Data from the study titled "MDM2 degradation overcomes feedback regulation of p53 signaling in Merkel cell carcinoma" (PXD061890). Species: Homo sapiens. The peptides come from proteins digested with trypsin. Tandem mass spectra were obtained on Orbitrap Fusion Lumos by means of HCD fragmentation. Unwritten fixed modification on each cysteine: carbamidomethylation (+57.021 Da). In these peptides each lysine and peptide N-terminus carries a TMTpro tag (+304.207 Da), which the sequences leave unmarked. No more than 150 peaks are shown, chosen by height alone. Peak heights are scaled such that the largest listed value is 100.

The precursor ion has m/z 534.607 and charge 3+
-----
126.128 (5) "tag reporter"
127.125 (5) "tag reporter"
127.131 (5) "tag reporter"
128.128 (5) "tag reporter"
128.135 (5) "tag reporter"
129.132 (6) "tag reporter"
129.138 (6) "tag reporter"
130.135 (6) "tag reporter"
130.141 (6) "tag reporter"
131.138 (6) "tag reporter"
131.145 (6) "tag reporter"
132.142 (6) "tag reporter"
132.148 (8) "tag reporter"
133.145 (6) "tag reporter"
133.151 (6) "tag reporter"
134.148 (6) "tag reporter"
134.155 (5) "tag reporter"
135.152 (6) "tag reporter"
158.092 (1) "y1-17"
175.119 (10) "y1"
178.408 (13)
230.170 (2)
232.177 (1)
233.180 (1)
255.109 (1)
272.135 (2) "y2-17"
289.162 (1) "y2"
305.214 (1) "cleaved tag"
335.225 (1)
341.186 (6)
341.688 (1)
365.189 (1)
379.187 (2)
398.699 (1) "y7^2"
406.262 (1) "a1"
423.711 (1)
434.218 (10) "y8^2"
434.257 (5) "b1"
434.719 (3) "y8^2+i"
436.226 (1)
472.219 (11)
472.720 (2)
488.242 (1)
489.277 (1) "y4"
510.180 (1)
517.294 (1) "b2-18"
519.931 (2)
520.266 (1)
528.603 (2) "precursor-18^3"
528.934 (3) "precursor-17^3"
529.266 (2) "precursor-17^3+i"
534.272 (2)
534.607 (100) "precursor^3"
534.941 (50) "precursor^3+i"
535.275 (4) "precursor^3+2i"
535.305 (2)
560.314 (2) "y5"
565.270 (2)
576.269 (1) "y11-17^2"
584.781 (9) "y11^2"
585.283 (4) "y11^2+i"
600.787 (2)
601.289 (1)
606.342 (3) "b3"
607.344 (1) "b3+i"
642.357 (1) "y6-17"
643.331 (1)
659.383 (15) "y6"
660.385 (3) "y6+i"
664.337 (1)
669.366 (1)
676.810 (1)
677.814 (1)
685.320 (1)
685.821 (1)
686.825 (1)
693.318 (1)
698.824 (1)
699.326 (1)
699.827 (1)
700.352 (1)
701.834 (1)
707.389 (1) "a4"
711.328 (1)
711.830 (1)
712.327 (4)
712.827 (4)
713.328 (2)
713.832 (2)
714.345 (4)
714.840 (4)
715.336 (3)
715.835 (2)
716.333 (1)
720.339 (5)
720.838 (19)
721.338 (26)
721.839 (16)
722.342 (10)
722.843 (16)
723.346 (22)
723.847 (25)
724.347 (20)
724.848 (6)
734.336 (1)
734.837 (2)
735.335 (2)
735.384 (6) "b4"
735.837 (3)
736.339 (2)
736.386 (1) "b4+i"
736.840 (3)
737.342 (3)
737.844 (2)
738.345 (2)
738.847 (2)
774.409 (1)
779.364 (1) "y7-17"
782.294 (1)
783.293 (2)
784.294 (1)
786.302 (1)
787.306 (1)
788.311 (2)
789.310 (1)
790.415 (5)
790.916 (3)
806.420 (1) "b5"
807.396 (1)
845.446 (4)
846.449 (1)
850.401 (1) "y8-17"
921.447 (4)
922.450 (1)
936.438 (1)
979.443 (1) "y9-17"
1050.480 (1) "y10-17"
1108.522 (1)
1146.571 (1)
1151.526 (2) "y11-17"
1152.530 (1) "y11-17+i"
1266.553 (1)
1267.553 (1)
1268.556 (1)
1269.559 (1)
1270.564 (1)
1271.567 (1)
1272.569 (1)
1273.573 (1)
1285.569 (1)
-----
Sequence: ETAEADVASLNR plus a sodium ion in place of a proton (+21.982 Da), site not determined
Estimated confidence: 90%
Neutral mass: 1600.799 Da